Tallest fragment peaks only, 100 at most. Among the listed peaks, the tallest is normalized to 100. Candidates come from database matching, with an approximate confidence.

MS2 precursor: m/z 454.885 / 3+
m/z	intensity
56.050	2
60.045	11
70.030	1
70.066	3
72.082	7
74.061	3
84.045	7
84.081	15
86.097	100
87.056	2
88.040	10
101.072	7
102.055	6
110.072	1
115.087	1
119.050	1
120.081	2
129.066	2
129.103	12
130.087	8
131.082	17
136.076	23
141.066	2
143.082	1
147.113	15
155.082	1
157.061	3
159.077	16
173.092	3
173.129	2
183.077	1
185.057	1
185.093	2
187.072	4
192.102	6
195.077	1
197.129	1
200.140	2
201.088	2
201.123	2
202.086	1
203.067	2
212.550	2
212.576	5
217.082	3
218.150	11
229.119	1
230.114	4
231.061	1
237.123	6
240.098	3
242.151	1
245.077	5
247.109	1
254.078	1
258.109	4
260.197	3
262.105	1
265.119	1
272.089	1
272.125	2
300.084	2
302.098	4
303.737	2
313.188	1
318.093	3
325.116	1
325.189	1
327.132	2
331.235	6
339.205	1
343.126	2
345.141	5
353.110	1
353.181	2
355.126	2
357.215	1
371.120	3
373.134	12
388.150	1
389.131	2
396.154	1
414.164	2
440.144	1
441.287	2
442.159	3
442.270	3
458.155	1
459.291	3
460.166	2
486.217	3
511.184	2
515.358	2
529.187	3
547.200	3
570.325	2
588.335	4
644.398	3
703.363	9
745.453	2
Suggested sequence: SAADDSLDEQLAK - high, 99%
Theoretical neutral mass: 1361.6311 Da
Bonds covered: 11 of 12
Observed mass: 1361.633 Da
Stretches of unproven order: S1-A2
Fragment matches: 60.045: a1; 74.061: y1++; 84.045: imm. E-H2O; 84.081: imm. K-NH3; 86.097: imm. L/I; 88.040: imm. D; 101.072: imm. Q; 102.055: imm. E; 115.087: internal AA-CO; 129.103: y1-H2O; 130.087: y1-NH3; 131.082: a2; 141.066: b2-H2O; 143.082: internal AA; 147.113: y1; 159.077: b2; 185.057: internal DS-H2O; 187.072: internal AD; 200.140: y2-H2O; 201.123: y2-NH3; 203.067: internal DS; 217.082: internal DE-CO; 218.150: y2; 229.119: internal LD; 230.114: b3; 231.061: internal DD; 240.098: internal EQ-H2O; 242.151: internal QL; 245.077: internal DE; 258.109: internal EQ; 300.084: internal DDS-H2O; 302.098: internal ADD; 313.188: internal QLA; 318.093: internal DDS; 327.132: b4-H2O; 331.235: y3; 345.141: b4; 355.126: internal DEQ-H2O; 373.134: internal DEQ; 389.131: internal ADDS; 442.159: b5-H2O; 442.270: y4-NH3; 459.291: y4; 460.166: b5; 486.217: internal LDEQ; 529.187: b6-H2O; 547.200: b6; 570.325: y5-H2O; 588.335: y5; 703.363: y6

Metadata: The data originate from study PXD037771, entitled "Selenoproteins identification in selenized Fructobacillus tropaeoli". Taxonomy: Fructobacillus tropaeoli. The study examines how the lactic acid bacterium Fructobacillus tropaeoli CRL 2034 makes selenoproteins. Cells were grown with 0 or 5 ppm selenium, and their cell-free extracts were separated by size-exclusion chromatography with selenium detection by ICP-MS. The main selenium peak was then digested and analysed by shotgun proteomics. Conditions of this sample: strain: CRL 2034; material: cell-free extract; medium: MRSf; time: 24 h growth; extract: size-exclusion chromatography selenium peak fraction, trypsin digest. Protein digestion was performed with trypsin. Instrument: Q Exactive HF (fragmentation by HCD).